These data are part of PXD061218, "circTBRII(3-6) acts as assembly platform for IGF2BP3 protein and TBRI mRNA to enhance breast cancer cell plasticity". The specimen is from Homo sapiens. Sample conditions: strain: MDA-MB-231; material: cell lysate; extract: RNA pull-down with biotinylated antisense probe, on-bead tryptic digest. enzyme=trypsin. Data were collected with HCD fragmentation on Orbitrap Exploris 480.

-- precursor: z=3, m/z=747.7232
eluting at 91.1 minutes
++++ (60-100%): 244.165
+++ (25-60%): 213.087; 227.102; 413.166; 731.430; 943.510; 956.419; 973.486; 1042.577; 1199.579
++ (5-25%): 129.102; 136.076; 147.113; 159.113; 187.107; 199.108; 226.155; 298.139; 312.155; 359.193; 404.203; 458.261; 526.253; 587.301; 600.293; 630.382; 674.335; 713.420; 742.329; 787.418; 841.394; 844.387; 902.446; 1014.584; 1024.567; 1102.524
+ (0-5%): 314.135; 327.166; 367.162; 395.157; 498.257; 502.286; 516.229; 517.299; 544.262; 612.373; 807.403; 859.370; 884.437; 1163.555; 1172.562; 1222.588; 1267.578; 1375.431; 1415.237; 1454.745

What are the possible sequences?
KTSLSLTPDVPEADLSEVDPK
Estimated confidence: 99%

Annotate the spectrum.
129.102 is y1-H2O+; 147.113 is y1+; 199.108 is internal TP; 213.087 is internal PD; 226.155 is y2-H2O+; 227.102 is internal PE; 244.165 is y2+; 298.139 is internal PEA; 312.155 is internal PDV; 314.135 is internal TPD; 359.193 is y3+; 413.166 is internal PEAD; 458.261 is y4+; 517.299 is b5+; 526.253 is internal PEADL; 587.301 is y5+; 600.293 is y11++; 612.373 is b6-H2O+; 630.382 is b6+; 674.335 is y6+; 713.420 is b7-H2O+; 731.430 is b7+; 787.418 is y7+; 884.437 is y8-H2O+; 902.446 is y8+; 943.510 is b9+; 973.486 is y9+; 1014.584 is a10+; 1024.567 is b10-H2O+; 1042.577 is b10+; 1102.524 is y10+; 1199.579 is y11+; 1454.745 is b14+

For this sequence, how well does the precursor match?
The calculated m/z equals 747.7214; accordingly, the error equals +2.4 ppm.

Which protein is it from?
SWI/SNF-related matrix-associated actin-dependent regulator of chromatin subfamily A-like protein 1 (SMARCAL1, Q9NZC9), residues 411 to 431.

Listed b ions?
b5, b6, b7, b9, b10 and b14.